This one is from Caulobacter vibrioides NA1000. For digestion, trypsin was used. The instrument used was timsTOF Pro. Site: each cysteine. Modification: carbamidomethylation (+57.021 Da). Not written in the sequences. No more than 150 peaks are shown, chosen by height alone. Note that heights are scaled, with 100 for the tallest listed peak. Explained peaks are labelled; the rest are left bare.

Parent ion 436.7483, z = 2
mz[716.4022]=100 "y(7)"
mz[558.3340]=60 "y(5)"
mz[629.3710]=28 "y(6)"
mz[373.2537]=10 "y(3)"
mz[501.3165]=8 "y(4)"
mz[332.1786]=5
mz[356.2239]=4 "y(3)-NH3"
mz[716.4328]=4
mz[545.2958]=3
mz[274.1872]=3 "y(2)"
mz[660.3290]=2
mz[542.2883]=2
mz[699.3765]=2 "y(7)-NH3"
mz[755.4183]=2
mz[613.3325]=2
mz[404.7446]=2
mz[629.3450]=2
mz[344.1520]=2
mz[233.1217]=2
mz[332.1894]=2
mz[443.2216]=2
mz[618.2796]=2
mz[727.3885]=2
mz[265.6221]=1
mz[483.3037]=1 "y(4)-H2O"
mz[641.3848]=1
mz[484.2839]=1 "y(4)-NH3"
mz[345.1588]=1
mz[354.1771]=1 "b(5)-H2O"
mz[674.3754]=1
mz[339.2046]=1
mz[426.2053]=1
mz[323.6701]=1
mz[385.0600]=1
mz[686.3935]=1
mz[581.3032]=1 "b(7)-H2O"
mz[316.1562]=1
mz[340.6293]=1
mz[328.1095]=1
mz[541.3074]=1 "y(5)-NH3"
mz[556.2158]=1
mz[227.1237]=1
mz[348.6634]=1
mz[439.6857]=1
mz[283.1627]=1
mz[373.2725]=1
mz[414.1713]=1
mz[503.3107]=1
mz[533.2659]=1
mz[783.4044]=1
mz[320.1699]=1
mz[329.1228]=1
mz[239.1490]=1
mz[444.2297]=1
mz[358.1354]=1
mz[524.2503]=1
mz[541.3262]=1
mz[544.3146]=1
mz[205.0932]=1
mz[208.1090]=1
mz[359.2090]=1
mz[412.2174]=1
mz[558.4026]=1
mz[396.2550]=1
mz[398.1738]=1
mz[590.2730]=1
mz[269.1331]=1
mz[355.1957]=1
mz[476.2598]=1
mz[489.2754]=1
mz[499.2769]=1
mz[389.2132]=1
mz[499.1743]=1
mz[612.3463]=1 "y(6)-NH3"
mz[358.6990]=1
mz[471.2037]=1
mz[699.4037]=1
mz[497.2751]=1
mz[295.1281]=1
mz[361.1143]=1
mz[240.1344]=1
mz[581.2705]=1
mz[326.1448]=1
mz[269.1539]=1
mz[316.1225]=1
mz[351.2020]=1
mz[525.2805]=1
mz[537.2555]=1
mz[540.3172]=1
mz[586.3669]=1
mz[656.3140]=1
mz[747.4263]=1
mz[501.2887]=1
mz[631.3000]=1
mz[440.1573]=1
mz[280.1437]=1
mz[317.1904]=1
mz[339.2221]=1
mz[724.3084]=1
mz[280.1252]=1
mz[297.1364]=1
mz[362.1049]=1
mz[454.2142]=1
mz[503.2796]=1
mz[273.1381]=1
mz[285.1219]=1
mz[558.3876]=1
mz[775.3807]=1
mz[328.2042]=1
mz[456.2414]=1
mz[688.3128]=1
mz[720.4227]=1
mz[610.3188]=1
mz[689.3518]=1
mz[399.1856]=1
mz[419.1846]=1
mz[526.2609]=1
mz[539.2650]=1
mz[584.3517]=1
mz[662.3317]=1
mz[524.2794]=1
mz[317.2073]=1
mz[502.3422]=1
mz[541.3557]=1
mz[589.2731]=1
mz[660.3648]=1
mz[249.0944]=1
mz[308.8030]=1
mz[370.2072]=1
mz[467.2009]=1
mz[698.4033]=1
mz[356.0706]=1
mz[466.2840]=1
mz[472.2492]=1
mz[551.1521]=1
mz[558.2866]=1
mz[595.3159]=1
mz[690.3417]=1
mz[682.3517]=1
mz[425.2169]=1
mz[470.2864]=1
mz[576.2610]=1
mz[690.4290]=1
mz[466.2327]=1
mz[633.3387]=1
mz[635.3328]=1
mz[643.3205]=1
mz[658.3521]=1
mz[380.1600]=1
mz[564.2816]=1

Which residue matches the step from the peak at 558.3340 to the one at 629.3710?
The interval measures 71.0370 and matches alanine (A), residue mass 71.0371.

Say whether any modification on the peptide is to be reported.
The answer is no.

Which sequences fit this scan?
GVSAGQVVR
How sure: very high, 99%

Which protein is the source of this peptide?
TonB-dependent receptor (CCNA_03574, A0A0H3CDQ6), residues 107 to 115.

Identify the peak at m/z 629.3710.
The peak at m/z 629.3710 is y(6): the last 6 residues (AGQVVR), charge 1+.

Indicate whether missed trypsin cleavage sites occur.
Missed sites: 0.

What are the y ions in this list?
y2, y3, y4, y5, y6 and y7.